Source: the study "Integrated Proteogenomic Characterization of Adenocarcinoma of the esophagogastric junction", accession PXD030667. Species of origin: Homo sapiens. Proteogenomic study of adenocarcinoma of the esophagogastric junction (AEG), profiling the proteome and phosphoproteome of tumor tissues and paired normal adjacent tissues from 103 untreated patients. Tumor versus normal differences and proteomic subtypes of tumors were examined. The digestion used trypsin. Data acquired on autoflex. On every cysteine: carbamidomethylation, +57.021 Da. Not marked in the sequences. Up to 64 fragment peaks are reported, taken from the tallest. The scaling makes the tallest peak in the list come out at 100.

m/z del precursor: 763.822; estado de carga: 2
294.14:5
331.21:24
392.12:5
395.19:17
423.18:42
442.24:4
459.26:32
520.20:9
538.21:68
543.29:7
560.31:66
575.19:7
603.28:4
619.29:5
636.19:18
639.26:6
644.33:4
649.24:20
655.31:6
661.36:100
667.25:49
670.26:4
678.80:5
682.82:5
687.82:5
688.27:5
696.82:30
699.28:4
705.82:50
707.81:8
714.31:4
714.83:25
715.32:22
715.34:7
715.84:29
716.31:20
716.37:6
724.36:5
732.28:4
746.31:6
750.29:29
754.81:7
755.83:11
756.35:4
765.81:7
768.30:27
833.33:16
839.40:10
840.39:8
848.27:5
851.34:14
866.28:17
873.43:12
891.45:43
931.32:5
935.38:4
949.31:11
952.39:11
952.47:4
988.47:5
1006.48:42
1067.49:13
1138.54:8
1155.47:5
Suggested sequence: [Gln->pyro-Glu]-QLS[Phospho]EDETTTQGVR
Conf.: very strong
Mods: cyclisation to pyroglutamate on the N-terminus and phosphorylation on S3
Molecular formula: C58H96N17O29P
Intensity explained: 58%
Cleavages seen: 7 of 12
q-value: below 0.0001
Taxon: Homo sapiens
Neutral mass: 1525.629 Da
Fragment assignments: 294.14 = b3-H3PO4 | 331.21 = y3 | 392.12 = b3 | 423.18 = b4-H3PO4 | 442.24 = y4-NH3 | 459.26 = y4 | 538.21 = b5-H3PO4 | 543.29 = y5-NH3 | 560.31 = y5 | 636.19 = b5 | 661.36 = y6 | 667.25 = b6-H3PO4 | 714.83 = precursor-H3PO4++ | 754.81 = precursor-H2O++ | 768.30 = b7-H3PO4 | 848.27 = b7-H2O | 866.28 = b7 | 873.43 = y8-H2O | 891.45 = y8 | 949.31 = b8-H2O | 988.47 = y9-H2O | 1006.48 = y9 | 1155.47 = b11-H3PO4